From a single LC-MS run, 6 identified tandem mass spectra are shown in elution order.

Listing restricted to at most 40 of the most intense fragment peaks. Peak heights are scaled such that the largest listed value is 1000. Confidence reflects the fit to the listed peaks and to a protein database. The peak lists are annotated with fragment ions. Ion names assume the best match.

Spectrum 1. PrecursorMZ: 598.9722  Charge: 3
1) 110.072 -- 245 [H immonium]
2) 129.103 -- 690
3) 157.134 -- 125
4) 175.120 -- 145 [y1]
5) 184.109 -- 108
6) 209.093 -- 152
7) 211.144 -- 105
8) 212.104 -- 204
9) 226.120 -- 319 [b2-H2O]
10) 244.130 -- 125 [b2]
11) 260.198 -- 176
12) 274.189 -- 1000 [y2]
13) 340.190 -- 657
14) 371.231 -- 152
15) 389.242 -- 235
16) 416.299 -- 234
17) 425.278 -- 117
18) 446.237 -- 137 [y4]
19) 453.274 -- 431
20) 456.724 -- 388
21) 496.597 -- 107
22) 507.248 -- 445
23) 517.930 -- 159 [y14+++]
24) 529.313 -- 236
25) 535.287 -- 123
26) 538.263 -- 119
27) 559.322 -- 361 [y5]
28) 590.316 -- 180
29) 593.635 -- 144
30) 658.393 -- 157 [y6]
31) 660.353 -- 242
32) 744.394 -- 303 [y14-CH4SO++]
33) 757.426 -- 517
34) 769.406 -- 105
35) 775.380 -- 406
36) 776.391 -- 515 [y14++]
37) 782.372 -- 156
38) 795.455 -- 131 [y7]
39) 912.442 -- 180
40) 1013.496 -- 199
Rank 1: DKPNQAQAM(+15.99)HVIGDVR, 99%
Formula: C74H123N25O25S; Error: +5.8 ppm
Another precursor seems to contribute: AITHDMPGVTR, 2+, precursor 599.31. Ions: 529.313 [y5]; 538.263 [b5]; 660.353 [y6]; 775.380 [y7]; 912.442 [y8]

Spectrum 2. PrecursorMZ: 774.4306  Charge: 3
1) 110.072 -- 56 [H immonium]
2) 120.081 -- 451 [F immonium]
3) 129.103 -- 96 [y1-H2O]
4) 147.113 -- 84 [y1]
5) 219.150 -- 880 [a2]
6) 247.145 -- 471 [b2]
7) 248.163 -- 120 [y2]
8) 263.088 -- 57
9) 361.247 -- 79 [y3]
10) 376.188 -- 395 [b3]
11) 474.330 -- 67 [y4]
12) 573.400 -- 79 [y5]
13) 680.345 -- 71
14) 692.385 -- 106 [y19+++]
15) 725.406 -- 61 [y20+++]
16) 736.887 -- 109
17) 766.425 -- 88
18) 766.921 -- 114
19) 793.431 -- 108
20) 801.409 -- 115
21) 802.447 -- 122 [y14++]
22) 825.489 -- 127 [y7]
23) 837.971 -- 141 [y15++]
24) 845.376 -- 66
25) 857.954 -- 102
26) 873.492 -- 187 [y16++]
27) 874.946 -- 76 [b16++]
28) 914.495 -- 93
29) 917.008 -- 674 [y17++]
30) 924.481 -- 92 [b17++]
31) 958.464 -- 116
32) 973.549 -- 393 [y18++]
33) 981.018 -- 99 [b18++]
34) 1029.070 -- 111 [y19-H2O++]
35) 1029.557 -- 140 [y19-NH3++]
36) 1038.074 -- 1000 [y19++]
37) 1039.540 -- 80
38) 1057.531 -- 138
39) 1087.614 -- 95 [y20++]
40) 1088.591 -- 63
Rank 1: FVEISAAGLRESHVHDVIITK, 99%
Formula: C104H169N29O31; Error: +6.9 ppm

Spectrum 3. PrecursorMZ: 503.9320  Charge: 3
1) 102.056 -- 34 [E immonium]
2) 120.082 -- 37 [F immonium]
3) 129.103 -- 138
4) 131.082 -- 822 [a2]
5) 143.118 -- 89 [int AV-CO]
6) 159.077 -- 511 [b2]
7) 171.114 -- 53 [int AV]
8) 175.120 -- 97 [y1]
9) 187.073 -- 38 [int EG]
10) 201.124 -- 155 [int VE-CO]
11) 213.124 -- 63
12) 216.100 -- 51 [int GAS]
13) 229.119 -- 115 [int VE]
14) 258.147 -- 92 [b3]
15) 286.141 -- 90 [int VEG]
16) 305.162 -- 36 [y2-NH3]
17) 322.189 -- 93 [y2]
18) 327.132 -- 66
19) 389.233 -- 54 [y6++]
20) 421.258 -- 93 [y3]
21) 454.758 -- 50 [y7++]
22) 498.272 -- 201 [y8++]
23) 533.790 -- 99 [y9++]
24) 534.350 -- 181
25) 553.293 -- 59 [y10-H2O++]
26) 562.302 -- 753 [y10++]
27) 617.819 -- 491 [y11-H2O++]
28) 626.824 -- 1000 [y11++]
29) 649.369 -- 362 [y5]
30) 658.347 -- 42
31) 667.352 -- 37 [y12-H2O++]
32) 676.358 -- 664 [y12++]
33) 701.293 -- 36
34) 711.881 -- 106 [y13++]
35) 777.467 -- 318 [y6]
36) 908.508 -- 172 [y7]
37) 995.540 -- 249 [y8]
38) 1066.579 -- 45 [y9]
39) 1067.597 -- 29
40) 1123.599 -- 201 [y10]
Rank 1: SAVEGASMKDLVFR, 99%
Formula: C65H108N18O21S; Error: +5.6 ppm

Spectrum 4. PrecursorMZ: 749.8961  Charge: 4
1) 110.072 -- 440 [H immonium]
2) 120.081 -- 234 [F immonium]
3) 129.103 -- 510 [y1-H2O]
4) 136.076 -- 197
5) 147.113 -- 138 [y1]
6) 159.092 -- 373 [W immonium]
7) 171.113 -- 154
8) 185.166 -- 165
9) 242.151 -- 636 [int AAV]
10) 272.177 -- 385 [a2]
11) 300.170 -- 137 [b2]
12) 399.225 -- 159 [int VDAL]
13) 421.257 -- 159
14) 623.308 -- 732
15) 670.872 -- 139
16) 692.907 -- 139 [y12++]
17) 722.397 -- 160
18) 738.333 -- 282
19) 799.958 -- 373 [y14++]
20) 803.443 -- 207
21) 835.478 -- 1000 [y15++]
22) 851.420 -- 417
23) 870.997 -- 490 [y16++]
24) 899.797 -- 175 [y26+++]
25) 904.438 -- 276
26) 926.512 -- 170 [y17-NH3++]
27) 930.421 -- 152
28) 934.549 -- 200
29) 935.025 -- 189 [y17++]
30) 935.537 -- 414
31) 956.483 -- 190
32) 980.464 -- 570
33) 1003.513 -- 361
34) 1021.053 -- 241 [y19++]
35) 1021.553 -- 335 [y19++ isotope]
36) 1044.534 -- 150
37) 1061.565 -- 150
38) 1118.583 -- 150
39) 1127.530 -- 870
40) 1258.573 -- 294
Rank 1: WLGKGNNDAGDQAAVDALRLSFNSLHVK, 90%
Formula: C131H206N40O41; Error: +9.6 ppm

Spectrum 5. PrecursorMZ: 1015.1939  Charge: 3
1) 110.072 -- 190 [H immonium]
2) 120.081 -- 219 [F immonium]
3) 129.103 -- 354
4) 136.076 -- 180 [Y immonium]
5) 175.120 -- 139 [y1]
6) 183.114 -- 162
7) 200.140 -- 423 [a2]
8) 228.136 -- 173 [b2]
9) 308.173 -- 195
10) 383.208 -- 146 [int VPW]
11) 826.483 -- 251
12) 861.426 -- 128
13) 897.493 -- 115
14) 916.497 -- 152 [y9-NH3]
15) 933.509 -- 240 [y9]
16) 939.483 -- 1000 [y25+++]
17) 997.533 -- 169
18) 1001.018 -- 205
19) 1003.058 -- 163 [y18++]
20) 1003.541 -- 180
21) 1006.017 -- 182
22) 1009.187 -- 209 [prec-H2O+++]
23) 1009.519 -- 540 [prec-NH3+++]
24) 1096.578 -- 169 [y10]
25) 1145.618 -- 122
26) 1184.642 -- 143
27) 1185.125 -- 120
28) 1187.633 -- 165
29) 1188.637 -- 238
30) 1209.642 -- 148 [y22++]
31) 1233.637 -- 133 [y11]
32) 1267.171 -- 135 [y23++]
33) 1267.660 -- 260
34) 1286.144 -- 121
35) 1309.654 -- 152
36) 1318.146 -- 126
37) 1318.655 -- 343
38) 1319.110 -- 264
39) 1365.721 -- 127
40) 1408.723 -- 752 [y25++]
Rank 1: QVPWDEANVHVLTHALHYGVGVFEGIR, 90%
Formula: C140H207N39O38; Error: +4.4 ppm

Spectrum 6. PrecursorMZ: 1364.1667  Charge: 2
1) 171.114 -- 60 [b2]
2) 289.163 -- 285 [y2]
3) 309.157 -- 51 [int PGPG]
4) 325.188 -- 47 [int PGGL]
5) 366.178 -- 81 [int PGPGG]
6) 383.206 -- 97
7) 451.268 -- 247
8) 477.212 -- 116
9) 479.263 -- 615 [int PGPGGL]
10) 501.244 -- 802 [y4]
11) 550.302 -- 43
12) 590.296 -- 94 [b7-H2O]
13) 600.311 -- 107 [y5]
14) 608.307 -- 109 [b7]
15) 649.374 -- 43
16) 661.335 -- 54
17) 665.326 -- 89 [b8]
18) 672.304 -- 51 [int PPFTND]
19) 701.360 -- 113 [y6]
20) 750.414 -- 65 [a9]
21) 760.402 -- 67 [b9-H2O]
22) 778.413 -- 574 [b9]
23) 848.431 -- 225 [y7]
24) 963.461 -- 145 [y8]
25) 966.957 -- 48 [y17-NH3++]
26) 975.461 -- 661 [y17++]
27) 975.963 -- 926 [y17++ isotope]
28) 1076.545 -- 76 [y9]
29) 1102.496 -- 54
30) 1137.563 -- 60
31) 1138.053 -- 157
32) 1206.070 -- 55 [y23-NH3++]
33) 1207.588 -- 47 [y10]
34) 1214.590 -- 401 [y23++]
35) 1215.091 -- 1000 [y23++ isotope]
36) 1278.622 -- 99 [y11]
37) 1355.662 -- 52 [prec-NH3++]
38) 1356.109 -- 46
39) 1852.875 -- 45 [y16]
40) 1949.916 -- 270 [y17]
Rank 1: AVEPGPGGLPPFTNDAMIDFTVPDNR, 99%
Formula: C121H183N31O39S; Error: +6.5 ppm

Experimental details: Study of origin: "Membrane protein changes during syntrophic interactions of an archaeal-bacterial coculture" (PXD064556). The study covers Nitratidesulfovibrio vulgaris str. Hildenborough and Methanococcus maripaludis S2. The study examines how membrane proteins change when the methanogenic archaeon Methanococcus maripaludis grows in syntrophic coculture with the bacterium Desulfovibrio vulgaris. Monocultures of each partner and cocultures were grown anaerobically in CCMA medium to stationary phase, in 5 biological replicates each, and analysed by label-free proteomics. Sample conditions: material: whole cells; medium: CCMA medium, anaerobic, 37 °C; time: stationary phase. Digestion was done with trypsin. Mass spectrometer Orbitrap Exploris 480, fragmentation HCD.